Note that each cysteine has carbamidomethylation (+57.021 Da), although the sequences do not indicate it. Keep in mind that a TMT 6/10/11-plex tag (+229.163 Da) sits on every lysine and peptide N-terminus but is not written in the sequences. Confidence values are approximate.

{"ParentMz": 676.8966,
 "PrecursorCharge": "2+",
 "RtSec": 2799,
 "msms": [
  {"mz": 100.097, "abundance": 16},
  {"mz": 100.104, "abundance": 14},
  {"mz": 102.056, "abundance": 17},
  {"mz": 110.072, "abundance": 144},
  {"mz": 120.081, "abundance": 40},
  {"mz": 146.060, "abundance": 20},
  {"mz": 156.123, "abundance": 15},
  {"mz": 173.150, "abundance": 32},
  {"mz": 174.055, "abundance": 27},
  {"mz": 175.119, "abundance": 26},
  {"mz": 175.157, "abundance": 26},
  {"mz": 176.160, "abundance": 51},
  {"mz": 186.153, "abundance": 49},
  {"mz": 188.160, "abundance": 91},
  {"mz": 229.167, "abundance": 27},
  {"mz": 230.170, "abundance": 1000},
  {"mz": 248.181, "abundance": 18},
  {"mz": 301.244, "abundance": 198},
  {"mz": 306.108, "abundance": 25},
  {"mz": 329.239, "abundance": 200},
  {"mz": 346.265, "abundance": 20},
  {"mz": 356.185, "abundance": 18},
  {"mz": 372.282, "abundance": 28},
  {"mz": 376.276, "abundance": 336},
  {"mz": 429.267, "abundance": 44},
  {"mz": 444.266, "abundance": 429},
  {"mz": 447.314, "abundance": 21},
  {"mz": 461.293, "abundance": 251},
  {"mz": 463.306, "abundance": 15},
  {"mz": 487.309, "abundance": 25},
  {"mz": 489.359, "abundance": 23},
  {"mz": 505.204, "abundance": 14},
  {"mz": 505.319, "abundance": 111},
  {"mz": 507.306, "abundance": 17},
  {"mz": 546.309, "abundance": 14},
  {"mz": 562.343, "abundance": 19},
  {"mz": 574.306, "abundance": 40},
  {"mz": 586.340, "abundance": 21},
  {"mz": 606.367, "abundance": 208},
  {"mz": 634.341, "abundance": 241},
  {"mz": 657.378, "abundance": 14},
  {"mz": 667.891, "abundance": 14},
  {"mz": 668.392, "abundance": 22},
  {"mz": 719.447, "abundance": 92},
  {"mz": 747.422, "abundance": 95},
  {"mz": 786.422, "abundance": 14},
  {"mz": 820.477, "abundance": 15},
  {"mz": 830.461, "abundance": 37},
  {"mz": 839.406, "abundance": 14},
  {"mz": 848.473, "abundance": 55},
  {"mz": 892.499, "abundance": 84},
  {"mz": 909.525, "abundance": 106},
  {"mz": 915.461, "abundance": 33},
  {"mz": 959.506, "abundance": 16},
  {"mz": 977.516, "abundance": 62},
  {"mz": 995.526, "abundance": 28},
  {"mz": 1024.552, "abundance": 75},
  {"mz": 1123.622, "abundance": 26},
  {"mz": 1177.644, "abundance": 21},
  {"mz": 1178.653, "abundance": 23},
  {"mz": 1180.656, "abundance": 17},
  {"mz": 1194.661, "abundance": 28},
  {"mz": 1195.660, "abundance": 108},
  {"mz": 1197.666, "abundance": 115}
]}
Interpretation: VDW(kyn)LTEK (fairly high, 90%)
Chemical formula: C56[13C]8H103N11[15N]2O18
Calculated mass: 1351.7753 Da
Error: +2.5 ppm
Bond coverage: 6 of 6
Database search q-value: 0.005
Precursor neutral mass: 1351.779 Da
Assignments:
- 376.276: y1+
- 505.319: y2+
- 606.367: y3+
- 719.447: y4+
- 909.525: y5+
- 1024.552: y6+
- 329.239: b1+
- 444.266: b2+
- 634.341: b3+
- 747.422: b4+
- 848.473: b5+
- 977.516: b6+
- 487.309: y2-H2O+
- 892.499: y5-NH3+
- 830.461: b5-H2O+
- 959.506: b6-H2O+
- 301.244: a1+
- 820.477: a5+
- 667.891: parent-H2O++
- 306.108: int(DW(kyn))
- 102.056: E immonium
- 230.170: whole tag
- 668.392: parent-H2O++ 13C

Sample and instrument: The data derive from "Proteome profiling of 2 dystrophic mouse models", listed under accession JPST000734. The sample analysed here came from Mus musculus. Proteins were subjected to digestion with trypsin. Mass spectrometer Q Exactive, fragmentation HCD.